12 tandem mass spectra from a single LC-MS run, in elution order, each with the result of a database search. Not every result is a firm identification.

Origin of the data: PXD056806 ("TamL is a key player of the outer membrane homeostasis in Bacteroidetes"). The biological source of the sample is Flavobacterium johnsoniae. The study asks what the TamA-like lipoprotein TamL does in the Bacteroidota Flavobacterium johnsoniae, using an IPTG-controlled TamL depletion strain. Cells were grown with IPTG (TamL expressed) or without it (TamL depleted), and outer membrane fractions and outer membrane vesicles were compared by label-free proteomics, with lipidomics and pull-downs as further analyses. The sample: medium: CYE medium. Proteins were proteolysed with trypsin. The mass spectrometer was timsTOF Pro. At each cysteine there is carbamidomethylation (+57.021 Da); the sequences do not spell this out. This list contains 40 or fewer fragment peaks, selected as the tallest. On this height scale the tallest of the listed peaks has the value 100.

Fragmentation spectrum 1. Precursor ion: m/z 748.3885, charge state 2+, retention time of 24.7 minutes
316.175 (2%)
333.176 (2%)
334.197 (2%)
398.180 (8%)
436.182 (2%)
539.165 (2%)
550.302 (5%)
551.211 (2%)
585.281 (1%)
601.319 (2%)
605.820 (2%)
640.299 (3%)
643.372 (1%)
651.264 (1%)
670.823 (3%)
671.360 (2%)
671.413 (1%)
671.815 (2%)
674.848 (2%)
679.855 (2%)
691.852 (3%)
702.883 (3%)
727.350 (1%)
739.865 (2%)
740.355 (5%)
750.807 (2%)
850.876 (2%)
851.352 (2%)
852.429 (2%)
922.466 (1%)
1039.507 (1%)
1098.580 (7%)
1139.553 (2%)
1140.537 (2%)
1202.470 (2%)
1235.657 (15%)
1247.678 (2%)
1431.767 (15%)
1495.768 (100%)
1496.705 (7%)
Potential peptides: {"IM[Oxidation]HPDNTVVAQVR": "probable"}
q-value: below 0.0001
From protein: Large ribosomal subunit protein bL25 (rplY, A5FKV4)
Protein positions: 166-178
Taxon: Flavobacterium johnsoniae
Precursor neutral mass: 1494.762 Da
Peak identities: 1235.657 = y11; 398.180 = b3; 1098.580 = y10; 691.852 = y12^2+; 739.865 = prec-17^2+; 671.413 = y6

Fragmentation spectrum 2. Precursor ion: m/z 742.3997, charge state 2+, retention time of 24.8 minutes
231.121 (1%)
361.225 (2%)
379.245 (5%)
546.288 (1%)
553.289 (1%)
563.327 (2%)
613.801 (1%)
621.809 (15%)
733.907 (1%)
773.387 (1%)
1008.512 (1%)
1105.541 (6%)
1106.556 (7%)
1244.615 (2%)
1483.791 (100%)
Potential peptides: {"IKHPSEFVNVGEK": "probable"}
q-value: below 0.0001
Precursor neutral mass: 1482.785 Da
Peak identities: 1483.791 = prec; 621.809 = y11^2+; 1105.541 = y10; 379.245 = b3; 563.327 = b5; 546.288 = y5; 1008.512 = y9; 553.289 = y10^2+

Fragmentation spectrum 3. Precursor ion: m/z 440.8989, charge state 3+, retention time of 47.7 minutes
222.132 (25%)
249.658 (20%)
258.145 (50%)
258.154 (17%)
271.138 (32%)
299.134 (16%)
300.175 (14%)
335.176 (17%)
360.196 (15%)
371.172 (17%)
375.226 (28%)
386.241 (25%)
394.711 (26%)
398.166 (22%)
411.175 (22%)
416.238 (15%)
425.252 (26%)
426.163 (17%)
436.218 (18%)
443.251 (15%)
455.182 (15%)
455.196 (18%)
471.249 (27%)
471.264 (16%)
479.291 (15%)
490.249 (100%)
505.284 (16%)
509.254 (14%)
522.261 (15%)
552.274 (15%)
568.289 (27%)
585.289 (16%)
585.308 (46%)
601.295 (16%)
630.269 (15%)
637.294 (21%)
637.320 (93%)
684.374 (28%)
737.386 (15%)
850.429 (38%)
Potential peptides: {"DILEQISFEAR": "likely"}
Precursor neutral mass: 1319.675 Da
Peak identities: 490.249 = y8^2+; 850.429 = y7; 471.249 = b4; 443.251 = a4; 522.261 = y4

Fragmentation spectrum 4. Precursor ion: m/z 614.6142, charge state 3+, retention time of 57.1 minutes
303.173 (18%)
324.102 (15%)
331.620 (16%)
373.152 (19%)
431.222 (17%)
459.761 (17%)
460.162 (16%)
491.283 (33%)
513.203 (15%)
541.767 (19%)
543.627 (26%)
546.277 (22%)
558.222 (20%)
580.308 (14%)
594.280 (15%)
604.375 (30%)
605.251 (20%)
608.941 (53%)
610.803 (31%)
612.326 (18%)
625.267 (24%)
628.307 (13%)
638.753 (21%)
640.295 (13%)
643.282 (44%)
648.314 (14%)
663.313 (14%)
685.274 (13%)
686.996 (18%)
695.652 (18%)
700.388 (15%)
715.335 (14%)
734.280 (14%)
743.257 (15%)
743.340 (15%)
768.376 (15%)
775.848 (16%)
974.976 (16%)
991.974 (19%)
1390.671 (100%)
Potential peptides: {"QYCPMADADWLSKEK": "probable"}
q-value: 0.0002
From protein: DUF3347 domain-containing protein (SAMN05444388_103170, A0A1M5KQ10)
Protein positions: 140-154
Taxon: Flavobacterium johnsoniae
Precursor neutral mass: 1840.821 Da
Peak identities: 1390.671 = y12; 608.941 = prec-17^3+; 491.283 = y4; 604.375 = y5; 546.277 = y9^2+; 373.152 = int. ADW; 775.848 = y13^2+

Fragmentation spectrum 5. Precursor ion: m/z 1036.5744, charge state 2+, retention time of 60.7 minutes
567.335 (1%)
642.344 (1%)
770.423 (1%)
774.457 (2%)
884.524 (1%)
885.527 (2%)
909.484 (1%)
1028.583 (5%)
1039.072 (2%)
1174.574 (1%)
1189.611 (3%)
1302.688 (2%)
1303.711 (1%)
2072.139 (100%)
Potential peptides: {"AAEIKEKLGTQEFPEILR": "possible"}
Precursor neutral mass: 2071.134 Da
Peak identities: 2072.139 = prec; 1189.611 = y10; 774.457 = y6; 1302.688 = y11; 642.344 = b6

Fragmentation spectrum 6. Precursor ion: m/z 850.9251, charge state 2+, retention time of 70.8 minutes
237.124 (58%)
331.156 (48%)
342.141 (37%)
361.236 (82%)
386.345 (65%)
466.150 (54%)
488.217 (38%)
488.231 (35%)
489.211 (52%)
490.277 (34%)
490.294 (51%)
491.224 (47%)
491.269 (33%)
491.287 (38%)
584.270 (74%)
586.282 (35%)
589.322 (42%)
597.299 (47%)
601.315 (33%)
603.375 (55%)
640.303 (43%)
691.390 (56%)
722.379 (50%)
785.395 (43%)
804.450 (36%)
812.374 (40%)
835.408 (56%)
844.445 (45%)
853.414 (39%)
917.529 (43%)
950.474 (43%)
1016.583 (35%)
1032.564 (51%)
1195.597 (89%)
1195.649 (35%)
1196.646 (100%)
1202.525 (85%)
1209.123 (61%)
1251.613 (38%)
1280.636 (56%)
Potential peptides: {"EQFTYDINSIETLK": "confident"}
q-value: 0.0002
From protein: LysR family transcriptional regulator, hydrogen peroxide-inducible genes activator (SAMN05444388_1125, A0A1M5TQW8)
Protein positions: 218-231
Taxon: Flavobacterium johnsoniae
Precursor neutral mass: 1699.836 Da
Peak identities: 603.375 = y5; 490.294 = y4; 1032.564 = y9; 722.379 = y12^2+; 917.529 = y8; 589.322 = y10-18^2+; 488.217 = b4-18; 804.450 = y7; 1195.649 = y10

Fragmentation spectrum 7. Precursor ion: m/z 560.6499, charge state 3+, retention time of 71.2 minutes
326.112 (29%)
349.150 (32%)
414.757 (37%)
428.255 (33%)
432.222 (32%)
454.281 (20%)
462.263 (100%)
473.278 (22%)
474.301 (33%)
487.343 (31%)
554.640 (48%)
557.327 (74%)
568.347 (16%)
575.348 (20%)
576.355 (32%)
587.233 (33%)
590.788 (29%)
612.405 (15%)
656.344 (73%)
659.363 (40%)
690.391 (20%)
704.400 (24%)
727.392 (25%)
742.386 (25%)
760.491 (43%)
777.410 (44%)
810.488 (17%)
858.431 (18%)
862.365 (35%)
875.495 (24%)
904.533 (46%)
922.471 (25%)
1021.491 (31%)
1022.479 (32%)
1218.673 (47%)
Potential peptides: {"KITVLGFSGSDILSSR": "probable"}
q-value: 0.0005
From protein: Uncharacterized protein (SAMN05444388_101252, A0A1M5G4N1)
Protein positions: 57-72
Taxon: Flavobacterium johnsoniae
Precursor neutral mass: 1678.928 Da
Peak identities: 462.263 = y4; 554.640 = prec-18^3+; 1218.673 = b12; 777.410 = y7; 414.757 = b8-18^2+; 349.150 = int. GFSG; 575.348 = y5; 612.405 = b6

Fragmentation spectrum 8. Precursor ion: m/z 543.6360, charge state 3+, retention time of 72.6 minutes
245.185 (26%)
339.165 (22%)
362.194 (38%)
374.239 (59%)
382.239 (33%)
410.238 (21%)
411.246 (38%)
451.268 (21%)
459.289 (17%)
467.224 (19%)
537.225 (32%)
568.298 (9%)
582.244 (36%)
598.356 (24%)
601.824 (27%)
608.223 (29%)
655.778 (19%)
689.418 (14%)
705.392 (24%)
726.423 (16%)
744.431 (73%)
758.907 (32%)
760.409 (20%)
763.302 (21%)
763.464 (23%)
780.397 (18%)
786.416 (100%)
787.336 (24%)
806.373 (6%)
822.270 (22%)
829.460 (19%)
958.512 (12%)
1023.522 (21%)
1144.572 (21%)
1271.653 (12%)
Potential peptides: {"KLANPFDVEQLINK": "probable"}
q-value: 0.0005
From protein: Uncharacterized iron-regulated membrane protein (SAMN05444388_101698, A0A1M5H482)
Protein positions: 253-266
Taxon: Flavobacterium johnsoniae
Precursor neutral mass: 1627.886 Da
Peak identities: 786.416 = b7; 744.431 = y6; 374.239 = y3; 601.824 = y10^2+; 598.356 = y5-17; 410.238 = b4-17; 726.423 = y6-18; 958.512 = y8

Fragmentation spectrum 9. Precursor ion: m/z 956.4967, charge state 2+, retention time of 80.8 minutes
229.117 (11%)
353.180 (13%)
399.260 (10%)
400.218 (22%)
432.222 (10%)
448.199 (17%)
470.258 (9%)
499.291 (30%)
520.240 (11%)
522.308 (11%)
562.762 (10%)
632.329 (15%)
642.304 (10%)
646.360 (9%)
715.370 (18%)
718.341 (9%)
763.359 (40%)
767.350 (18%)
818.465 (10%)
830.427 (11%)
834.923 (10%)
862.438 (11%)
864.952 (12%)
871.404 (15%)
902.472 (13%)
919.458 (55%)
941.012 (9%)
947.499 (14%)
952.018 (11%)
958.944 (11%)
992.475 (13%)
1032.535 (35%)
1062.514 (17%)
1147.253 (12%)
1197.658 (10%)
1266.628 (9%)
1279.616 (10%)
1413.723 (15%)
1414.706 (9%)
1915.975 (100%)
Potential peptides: {"NATLVFSFIGFEDQPVK": "probable"}
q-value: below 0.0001
From protein: SusC-like TonB-dependent receptor (Fjoh_3127, A5FF77)
Protein positions: 68-84
Taxon: Flavobacterium johnsoniae
Precursor neutral mass: 1910.979 Da
Peak identities: 919.458 = y8; 1032.535 = y9; 499.291 = b5; 400.218 = b4; 715.370 = y6; 1413.723 = y12; 947.499 = prec-18^2+; 862.438 = y7; 1197.658 = b11; 646.360 = b6; 1266.628 = y11

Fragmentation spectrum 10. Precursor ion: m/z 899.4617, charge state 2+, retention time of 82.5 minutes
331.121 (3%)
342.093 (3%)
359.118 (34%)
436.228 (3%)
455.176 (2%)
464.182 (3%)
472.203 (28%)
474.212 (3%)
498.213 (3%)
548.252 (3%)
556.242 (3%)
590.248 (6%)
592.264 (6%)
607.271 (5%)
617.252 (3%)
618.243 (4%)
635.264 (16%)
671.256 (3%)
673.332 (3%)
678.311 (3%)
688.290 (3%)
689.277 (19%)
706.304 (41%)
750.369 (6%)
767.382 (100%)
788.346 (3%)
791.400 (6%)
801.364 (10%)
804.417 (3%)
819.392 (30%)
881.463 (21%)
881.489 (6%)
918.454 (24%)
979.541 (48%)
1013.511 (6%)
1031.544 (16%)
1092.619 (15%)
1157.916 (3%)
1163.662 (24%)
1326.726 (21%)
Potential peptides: {"NDELYAIVLPFSNFR": "confident"}
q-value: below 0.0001
From protein: NTE family protein (SAMN05444388_10988, A0A1M5S1J3)
Protein positions: 136-150
Taxon: Flavobacterium johnsoniae
Precursor neutral mass: 1796.909 Da
Peak identities: 767.382 = y6; 979.541 = y8; 706.304 = b6; 359.118 = b3; 819.392 = b7; 472.203 = b4; 918.454 = b8; 1163.662 = y10; 1326.726 = y11; 689.277 = b6-17; 635.264 = b5; 1031.544 = b9; 1092.619 = y9; 801.364 = b7-18; 750.369 = y6-17; 1013.511 = b9-18; 607.271 = a5; 618.243 = b5-17; 331.121 = a3; 617.252 = b5-18; 342.093 = b3-17; 436.228 = y3; 678.311 = a6; 688.290 = b6-18; 455.176 = b4-17

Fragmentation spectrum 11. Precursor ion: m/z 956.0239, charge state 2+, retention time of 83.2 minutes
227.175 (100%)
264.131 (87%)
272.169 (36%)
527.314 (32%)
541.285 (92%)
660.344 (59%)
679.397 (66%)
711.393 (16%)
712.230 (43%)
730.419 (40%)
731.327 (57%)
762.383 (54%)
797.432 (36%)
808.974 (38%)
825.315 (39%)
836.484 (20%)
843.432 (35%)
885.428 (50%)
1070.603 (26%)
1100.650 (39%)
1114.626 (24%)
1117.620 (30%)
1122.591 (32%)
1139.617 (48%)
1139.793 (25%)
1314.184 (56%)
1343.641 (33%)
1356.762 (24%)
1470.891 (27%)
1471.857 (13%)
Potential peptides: {"ILSSGTTIVELNKIFEF": "probable"}
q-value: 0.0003
From protein: NAD(P)-binding domain-containing protein (Fjoh_3938, A5FCX2)
Protein positions: 196-212
Taxon: Flavobacterium johnsoniae
Precursor neutral mass: 1910.033 Da
Peak identities: 227.175 = b2; 541.285 = b6-18; 660.344 = b7; 808.974 = b15^2+; 797.432 = y6; 1114.626 = b11; 1356.762 = b13

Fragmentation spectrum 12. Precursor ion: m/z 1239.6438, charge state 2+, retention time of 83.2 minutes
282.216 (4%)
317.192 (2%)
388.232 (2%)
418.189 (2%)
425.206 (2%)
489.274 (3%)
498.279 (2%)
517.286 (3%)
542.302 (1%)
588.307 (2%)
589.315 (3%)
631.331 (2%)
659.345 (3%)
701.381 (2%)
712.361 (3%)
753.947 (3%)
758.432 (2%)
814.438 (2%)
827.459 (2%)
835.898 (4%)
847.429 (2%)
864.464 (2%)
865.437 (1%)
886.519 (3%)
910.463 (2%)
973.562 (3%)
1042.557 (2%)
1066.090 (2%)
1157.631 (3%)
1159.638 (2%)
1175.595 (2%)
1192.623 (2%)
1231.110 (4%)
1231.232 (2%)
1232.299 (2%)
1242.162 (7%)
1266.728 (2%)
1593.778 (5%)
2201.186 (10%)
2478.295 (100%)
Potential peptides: {"YDAPLVLISNAETNLYLAEAAAR": "probable"}
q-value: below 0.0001
Precursor neutral mass: 2477.273 Da
Peak identities: 1593.778 = y15; 1231.110 = prec-17^2+; 1157.631 = b11; 659.345 = b6; 1175.595 = y11-17; 1192.623 = y11; 388.232 = y4; 864.464 = y8; 588.307 = y6; 317.192 = y3; 847.429 = y8-17; 701.381 = y7